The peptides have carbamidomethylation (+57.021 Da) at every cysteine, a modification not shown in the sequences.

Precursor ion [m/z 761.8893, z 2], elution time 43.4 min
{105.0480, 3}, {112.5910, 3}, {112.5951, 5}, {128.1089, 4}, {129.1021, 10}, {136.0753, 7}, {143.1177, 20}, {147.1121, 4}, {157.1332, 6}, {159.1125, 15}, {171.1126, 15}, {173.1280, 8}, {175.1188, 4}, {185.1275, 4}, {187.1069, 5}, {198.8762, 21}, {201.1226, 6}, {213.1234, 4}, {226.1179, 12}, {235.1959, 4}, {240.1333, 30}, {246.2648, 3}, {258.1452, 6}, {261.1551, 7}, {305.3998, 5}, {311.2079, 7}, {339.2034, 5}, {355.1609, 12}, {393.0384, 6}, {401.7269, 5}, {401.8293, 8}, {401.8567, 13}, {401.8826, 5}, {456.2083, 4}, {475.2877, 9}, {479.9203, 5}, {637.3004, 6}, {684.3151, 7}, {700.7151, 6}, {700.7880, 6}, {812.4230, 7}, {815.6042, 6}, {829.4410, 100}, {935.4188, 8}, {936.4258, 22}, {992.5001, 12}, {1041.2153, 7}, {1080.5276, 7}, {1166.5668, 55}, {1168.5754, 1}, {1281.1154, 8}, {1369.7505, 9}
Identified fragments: 147.1121 is y(1) +K; 261.1551 is y(2) +N; 475.2877 is y(4) +TL; 829.4410 is y(7) +PQE; 992.5001 is y(8) +Y; 1166.5668 is y(10) +SS; 171.1126 is b(2) +GL; 258.1452 is b(3) +S; 129.1021 is y(1)-H2O; 240.1333 is b(3)-H2O; 339.2034 is b(4)-H2O; 143.1177 is a(2); 159.1125 is int. SV-CO; 173.1280 is int. LS-CO; 187.1069 is int. SV; 201.1226 is int. LS; 226.1179 is int. PQ; 355.1609 is int. PQE; 456.2083 is int. PQET; 136.0753 is imm. Y
Sequence: GLSVSSYPQETLNK - 99%
Explained intensity: 61%
Backbone bonds with an ion: 8 of 13
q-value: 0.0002
Taxon: Schistosoma mansoni
Observed mass: 1521.764 Da
Residues whose order the peaks leave open: G1-L2, P8-E10, T11-L12

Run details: The sample under study is from Schistosoma mansoni. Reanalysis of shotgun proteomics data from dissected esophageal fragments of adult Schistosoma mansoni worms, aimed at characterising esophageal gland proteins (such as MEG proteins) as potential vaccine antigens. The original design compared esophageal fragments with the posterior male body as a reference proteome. Proteolytic enzyme: trypsin. Mass spectrometer: Q Exactive HF.